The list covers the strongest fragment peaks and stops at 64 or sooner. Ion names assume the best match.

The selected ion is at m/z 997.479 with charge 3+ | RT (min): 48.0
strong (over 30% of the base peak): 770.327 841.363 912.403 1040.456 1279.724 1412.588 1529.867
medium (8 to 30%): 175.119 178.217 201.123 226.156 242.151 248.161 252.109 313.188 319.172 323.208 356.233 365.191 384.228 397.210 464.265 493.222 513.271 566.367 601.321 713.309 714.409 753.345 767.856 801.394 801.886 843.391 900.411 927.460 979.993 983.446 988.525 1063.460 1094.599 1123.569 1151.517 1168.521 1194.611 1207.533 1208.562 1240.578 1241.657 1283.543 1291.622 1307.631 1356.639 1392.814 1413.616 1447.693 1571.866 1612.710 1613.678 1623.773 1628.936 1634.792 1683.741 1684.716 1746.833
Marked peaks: 770.33 y7, 841.36 y8, 912.40 y9, 1040.46 y11, 1412.59 y14, 1283.54 y13, 242.15 b3, 983.45 y10, 1168.52 y12, 513.27 b6, 713.31 y6, 1194.61 b14, 1683.74 y17, 1612.71 y16, 313.19 b4, 493.22 y4, 175.12 y1, 384.23 b5, 201.12 int. SI, 319.17 y3, 356.23 a5, 1123.57 b13
Peptide: GLAAAEPTANGGLALASIEDQGAAAGGYC(+71.04)GSR, fairly confident, 90%
Molecular formula: C124H200N38O46S
Monoisotopic mass: 2989.4200 Da
Explained intensity: 42%
Bond coverage: 20 of 31
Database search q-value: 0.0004
Observed mass: 2989.415 Da
Order not fixed by the main ion series: G1-A3, P7-L13, S17-I18, G27-Y28, G30-S31

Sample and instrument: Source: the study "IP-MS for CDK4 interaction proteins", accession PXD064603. Taxon: Homo sapiens. Flag immunoprecipitation-mass spectrometry was used to find proteins that interact with CDK4, seeking deubiquitinases that control CDK4 stability. HEK-293T cells were transfected with Flag-tagged CDK4 or an empty Flag vector and the anti-Flag pull-downs were compared. Sample details: strain: HEK-293T; material: cells; genotype: Flag-CDK4 overexpression; treatment: anti-Flag immunoprecipitation; time: 48 h after transfection; extract: Flag M2-agarose pull-down, SDS-PAGE. The proteins underwent trypsin digestion. Instrument used: Orbitrap Fusion Lumos. Fragmentation used: HCD.